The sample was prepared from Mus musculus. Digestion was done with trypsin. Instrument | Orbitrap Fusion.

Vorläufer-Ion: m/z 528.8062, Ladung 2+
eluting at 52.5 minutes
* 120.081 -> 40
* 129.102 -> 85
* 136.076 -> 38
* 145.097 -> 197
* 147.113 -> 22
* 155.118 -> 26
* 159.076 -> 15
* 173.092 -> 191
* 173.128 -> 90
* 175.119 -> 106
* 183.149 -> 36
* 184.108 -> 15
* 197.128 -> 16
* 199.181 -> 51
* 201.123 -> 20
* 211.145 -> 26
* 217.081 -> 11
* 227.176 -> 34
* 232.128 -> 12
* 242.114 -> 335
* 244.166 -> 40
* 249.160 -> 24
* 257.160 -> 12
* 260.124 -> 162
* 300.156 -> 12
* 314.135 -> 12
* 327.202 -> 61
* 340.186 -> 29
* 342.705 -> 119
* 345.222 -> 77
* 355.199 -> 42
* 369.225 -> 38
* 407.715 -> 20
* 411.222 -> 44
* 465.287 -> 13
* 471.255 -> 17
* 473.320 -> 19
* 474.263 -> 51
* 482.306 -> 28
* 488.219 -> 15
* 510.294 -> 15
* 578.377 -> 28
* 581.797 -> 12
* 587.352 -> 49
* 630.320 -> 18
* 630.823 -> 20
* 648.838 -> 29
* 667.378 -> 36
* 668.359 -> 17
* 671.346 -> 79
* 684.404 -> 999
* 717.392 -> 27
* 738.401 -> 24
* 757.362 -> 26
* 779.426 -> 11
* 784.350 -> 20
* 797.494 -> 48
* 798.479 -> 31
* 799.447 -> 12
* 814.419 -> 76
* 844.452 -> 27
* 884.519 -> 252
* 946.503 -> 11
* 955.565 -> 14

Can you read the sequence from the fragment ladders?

The precursor at m/z 528.8062, charge 2+, has a neutral mass of 1055.598 Da.

y series, read from the C-terminus, starting from water plus a proton (19.018):
y1 175.119: +156.101 = R
y3 345.222: +170.103 = a gap consistent with A + V, or G + L/I
y4 474.263: +129.041 = E
y5 587.352: +113.089 = L/I
y6 684.404: +97.052 = P
y7 797.494: +113.090 = L/I
y8 884.519: +87.025 = S
y9 955.565: +71.046 = A
Interval from the last y ion to the full peptide (MH+): 101.04 = T

b series, read from the N-terminus, beginning at a proton (1.007):
b2 173.092: +172.085 = a gap consistent with A + T
b3 260.124: +87.032 = S

Putting the steps together: TASLPLE(170.103 Da)R. This is not a full sequence. L = Leu or Ile.

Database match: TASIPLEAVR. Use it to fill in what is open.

The gap of 170.103 is AV, calculated 170.106.
Peptide mass: 1055.598 Da (calculated).

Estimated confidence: secure, 99%
Annotation: a2 145.097, int(AS) 159.076, b2 173.092, int(SI-CO) 173.128, y1 175.119, int(IP-CO) 183.149, int(SI) 201.123, int(IP) 211.145, a3 232.128, b3-H2O 242.114, y2-NH3 257.160, b3 260.124, int(EAV) 300.156, int(PLE) 340.186, y6^2 342.705, y3 345.222, b4-H2O 355.199, int(PLEA) 411.222, y4 474.263, int(PLEAV) 510.294, y5 587.352, y6-NH3 667.378, y6 684.404, y7 797.494, y8 884.519, y9 955.565